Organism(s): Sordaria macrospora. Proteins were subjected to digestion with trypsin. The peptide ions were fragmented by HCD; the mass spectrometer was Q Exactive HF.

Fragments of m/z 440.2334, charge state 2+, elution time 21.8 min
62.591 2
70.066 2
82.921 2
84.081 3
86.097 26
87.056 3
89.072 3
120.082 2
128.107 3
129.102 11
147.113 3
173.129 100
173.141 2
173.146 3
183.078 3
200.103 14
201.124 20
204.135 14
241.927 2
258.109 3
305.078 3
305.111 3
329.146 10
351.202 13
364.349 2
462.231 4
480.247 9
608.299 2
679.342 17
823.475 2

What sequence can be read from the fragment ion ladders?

Converting the precursor at m/z 440.2334 (2+) to neutral mass gives 878.452 Da.

The y ladder begins at 19.018 (water plus a proton) and is read from the C-terminus:
y1 147.113: +128.095 = K
y2 204.135: +57.022 = G
y3 351.202: +147.067 = F
y4 480.247: +129.045 = E
y5 608.299: +128.052 = Q
y6 679.342: +71.043 = A
Last y ion to whole peptide (MH+): 200.12 = tentatively L/I + S, or T + V, order unknown

Result: <gap 200.12>AQEFGK, incomplete where a mass is shown.

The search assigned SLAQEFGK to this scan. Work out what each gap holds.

200.12: SL, 200.116 by calculation
The peptide's calculated mass is 878.450 Da.

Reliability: 0.99
Peaks accounted for: 173.129 is a2 | 86.097 is immonium L/I | 201.124 is b2 | 679.342 is y6 | 204.135 is y2 | 200.103 is internal-AQ | 351.202 is y3 | 129.102 is y1-H2O | 329.146 is internal-AQE | 480.247 is y4 | 462.231 is y4-H2O | 147.113 is y1 | 84.081 is immonium K-NH3 | 258.109 is internal-QE | 608.299 is y5 | 120.082 is immonium F